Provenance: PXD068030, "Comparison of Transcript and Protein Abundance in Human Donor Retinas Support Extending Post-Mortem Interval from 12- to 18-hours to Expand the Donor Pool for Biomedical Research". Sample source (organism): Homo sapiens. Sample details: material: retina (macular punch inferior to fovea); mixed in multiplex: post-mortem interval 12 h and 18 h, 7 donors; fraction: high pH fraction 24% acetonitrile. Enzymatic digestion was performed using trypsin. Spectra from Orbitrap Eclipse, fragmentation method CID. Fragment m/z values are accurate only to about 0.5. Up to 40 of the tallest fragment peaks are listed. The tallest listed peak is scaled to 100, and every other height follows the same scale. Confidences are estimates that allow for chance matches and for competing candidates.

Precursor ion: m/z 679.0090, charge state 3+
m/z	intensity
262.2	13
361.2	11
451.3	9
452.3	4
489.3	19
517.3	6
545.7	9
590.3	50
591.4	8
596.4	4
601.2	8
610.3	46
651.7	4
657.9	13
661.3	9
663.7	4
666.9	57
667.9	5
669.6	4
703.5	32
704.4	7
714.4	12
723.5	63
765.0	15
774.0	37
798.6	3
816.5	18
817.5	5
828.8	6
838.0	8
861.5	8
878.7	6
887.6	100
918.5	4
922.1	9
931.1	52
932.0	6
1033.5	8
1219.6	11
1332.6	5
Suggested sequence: [TMTpro]-FDM[Oxidation]FGDGELLTQVSR
Match probability: 99%
Mods: a TMTpro tag on the N-terminus and oxidation on M3; Formula: C83[13C]7H140N20[15N]2O29S; Calculated monoisotopic mass: 2034.0053 Da; Mass error: -0.1 ppm; Cleavages seen: 12 of 14; From protein: Retinol-binding protein 3 (RBP3, P10745); Position in protein: 1047-1061; Species: Homo sapiens; Residues whose order the peaks leave open: F1-M3
Peak annotations: 262.2 = y2+; 361.2 = y3+; 489.3 = y4+; 517.3 = b6++; 545.7 = b7++; 590.3 = y5+; 591.4 = y5+ 13C; 601.2 = b8-H2O++; 610.3 = b8++; 657.9 = b9-H2O++; 661.3 = y12++; 666.9 = b9++; 703.5 = y6+; 704.4 = y6+ 13C; 714.4 = b3+; 723.5 = b10++; 765.0 = b11-H2O++; 774.0 = b11++; 798.6 = y7-H2O+; 816.5 = y7+; 817.5 = y7+ 13C; 838.0 = b12++; 861.5 = b4+; 878.7 = b13-H2O++; 887.6 = b13++; 918.5 = b5+; 922.1 = b14-H2O++; 931.1 = b14++; 1033.5 = b6+; 1219.6 = b8+; 1332.6 = b9+